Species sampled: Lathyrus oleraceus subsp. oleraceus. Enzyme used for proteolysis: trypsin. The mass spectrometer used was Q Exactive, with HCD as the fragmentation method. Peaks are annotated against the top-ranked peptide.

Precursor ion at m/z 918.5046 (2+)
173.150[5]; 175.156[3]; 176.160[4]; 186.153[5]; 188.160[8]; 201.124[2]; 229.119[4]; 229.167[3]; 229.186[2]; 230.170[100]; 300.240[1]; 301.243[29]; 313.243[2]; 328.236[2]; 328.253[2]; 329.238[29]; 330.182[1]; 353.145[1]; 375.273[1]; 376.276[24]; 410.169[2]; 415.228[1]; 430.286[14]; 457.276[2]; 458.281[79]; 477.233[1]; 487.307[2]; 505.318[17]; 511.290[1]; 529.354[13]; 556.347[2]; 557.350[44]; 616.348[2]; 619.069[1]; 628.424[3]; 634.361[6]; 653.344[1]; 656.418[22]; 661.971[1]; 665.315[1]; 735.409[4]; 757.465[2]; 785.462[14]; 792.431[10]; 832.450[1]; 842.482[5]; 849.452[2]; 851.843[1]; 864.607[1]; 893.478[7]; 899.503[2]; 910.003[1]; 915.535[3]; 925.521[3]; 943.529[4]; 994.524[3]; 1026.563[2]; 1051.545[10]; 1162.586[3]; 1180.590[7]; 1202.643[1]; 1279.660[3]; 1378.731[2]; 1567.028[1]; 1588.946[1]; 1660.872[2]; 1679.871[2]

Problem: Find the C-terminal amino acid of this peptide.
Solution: Lysine, K.

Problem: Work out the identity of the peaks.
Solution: 201.12 -> int EV-CO, 229.12 -> int EV, 230.17 -> whole tag, 301.24 -> a1+, 329.24 -> b1+, 376.28 -> y1+, 430.29 -> a2+, 458.28 -> b2+, 487.31 -> y2-H2O+, 505.32 -> y2+, 529.35 -> a3+, 557.35 -> b3+, 616.35 -> y3-H2O+, 628.42 -> a4+, 634.36 -> y3+, 656.42 -> b4+, 735.41 -> y4+, 757.47 -> a5+, 785.46 -> b5+, 792.43 -> y5+, 842.48 -> b6+, 893.48 -> y6+, 915.54 -> a7+, 925.52 -> b7-H2O+, 943.53 -> b7+, 994.52 -> y7+, 1026.56 -> b8-H2O+, 1051.55 -> y8+, 1162.59 -> y9-H2O+, 1180.59 -> y9+, 1202.64 -> b10+, 1279.66 -> y10+, 1378.73 -> y11+

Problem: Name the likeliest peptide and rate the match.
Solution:
* [TMT6plex]-VEVVEGTTGTEEK[TMT6plex] (0.99)

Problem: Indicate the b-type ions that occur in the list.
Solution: b1, b2, b3, b4, b5, b6, b7 and b10.